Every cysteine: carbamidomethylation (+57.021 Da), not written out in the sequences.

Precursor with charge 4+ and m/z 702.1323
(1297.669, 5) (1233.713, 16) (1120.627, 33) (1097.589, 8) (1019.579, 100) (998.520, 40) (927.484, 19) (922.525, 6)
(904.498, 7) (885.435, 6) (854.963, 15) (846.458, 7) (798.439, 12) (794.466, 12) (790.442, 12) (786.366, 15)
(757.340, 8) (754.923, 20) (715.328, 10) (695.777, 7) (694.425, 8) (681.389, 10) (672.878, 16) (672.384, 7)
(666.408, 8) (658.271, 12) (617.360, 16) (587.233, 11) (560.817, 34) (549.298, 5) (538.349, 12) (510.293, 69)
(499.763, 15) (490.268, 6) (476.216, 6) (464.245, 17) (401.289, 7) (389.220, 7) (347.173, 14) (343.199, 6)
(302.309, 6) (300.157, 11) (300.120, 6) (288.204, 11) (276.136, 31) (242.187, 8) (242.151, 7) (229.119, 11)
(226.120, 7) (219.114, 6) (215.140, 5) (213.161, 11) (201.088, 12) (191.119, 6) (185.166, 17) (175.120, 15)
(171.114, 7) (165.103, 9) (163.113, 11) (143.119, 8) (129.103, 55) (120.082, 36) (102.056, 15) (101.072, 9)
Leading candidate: VLKPSDSAEAVEAFQLTPQQQHLIR
Confidence in the match: 99%
PTMs: none; Chemical formula: C124H201N35O39; Monoisotopic mass: 2804.4821 Da; Precursor error: +6.4 ppm; Share of listed intensity explained: 85%; Backbone bonds with an ion: 18 of 24; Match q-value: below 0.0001; Source protein: E3 ubiquitin-protein ligase UHRF (UHRF2, F1MFX7); Residues: 677-701; Taxon: Bos taurus; Residues the ladder does not order: V1-L2, K3-A8
Assignments: 1019.58 -> y8, 510.29 -> y8²⁺, 998.52 -> b10, 120.08 -> F immonium, 560.82 -> y9²⁺, 1120.63 -> y9, 276.14 -> internal-FQ, 754.92 -> y12²⁺, 927.48 -> b9, 464.25 -> b9²⁺, 185.17 -> a2, 1233.71 -> y10, 672.88 -> y11-NH3²⁺, 617.36 -> y10²⁺, 854.96 -> y14²⁺, 499.76 -> b10²⁺, 175.12 -> y1, 102.06 -> E immonium, 347.17 -> internal-AFQ, 538.35 -> y4, 201.09 -> internal-AE, 794.47 -> y6, 790.44 -> y13²⁺, 798.44 -> b8, 288.20 -> y2, 587.23 -> internal-PSDSAE, 213.16 -> b2, 300.16 -> internal-EAV, 229.12 -> internal-VE, 681.39 -> y11²⁺, 101.07 -> Q immonium, 143.12 -> internal-AV-CO, 1097.59 -> b11, 666.41 -> y5, 242.19 -> internal-LK, 242.15 -> internal-QL, 226.12 -> internal-PQ, 672.38 -> y11-H2O²⁺, 171.11 -> internal-AV, 389.22 -> y6-NH3²⁺, 904.50 -> y15²⁺, 401.29 -> y3, 846.46 -> y14-NH3²⁺, 191.12 -> internal-AF-CO, 343.20 -> internal-QLT, 922.53 -> y7, 300.12 -> internal-PSD, 476.22 -> internal-EAFQ, 490.27 -> internal-FQLT, 219.11 -> internal-AF, 1297.67 -> b13, 215.14 -> internal-LT, 549.30 -> b11²⁺

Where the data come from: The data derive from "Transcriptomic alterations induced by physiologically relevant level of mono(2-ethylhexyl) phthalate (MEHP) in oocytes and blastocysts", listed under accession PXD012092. Organism: Bos taurus. Recorded for this sample: material: in vitro matured oocytes (pool of 200). The enzyme used for digestion was trypsin. Measured on Q Exactive.